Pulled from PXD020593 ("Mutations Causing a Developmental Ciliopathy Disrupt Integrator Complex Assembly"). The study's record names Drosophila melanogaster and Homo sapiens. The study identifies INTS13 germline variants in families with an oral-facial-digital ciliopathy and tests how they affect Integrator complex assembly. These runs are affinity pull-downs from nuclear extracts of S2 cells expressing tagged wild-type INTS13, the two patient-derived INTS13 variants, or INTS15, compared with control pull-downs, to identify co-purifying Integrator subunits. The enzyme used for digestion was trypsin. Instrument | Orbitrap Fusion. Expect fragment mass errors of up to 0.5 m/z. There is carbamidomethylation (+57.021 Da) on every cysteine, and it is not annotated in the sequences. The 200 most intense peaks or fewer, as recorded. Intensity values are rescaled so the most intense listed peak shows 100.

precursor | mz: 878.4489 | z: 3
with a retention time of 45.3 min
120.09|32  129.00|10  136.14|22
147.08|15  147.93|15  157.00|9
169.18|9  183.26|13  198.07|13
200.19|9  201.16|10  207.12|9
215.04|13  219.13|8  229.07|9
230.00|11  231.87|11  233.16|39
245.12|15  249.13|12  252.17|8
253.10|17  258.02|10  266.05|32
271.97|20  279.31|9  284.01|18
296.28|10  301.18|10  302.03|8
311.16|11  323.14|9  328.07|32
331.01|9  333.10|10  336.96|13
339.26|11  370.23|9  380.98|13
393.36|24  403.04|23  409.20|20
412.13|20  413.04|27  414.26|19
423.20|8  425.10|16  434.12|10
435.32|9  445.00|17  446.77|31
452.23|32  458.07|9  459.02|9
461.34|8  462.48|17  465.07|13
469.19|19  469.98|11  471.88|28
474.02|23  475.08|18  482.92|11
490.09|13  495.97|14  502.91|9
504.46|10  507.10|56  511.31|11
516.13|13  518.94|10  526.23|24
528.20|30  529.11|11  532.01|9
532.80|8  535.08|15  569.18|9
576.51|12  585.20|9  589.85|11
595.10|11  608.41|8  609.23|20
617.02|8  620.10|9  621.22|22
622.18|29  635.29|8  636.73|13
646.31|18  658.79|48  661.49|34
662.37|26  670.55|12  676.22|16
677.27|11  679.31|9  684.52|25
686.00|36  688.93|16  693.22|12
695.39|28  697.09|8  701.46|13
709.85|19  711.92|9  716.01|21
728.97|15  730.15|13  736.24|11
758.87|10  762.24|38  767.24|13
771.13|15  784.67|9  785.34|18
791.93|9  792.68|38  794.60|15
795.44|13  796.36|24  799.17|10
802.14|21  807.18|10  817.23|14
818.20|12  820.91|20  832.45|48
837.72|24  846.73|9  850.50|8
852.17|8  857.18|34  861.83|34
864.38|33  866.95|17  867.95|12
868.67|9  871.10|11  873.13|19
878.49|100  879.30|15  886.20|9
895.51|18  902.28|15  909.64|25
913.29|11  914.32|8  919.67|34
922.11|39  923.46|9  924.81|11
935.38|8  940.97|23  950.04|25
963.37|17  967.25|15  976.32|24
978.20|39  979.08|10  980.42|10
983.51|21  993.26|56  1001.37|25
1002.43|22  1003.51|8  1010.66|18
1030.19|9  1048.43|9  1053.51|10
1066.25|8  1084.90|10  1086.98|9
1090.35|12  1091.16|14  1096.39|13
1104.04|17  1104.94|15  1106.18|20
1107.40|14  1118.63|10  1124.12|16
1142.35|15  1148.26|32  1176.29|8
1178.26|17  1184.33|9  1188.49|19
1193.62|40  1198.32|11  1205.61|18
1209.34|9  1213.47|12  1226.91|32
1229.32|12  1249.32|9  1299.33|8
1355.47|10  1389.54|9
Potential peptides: {"PCQICHVFCLLVWKNFQKQK": "almost certain"}
Molecular formula: C120H185N33O28S3
Monoisotopic mass: 2632.3229 Da
Error: +0.7 ppm
Explained intensity: 6%
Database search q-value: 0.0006
Measured neutral mass: 2632.325 Da
Residues the ladder does not order: P1-C2, Q3-H6, F8-L11, V12-Q17, K18-Q19
What each peak is:
120.09,immonium F
147.08,y1
258.02,b2
403.04,y3
796.36,b6 or y12^2
895.51,b7
919.67,y14^2
1188.49,y18^2
1205.61,y9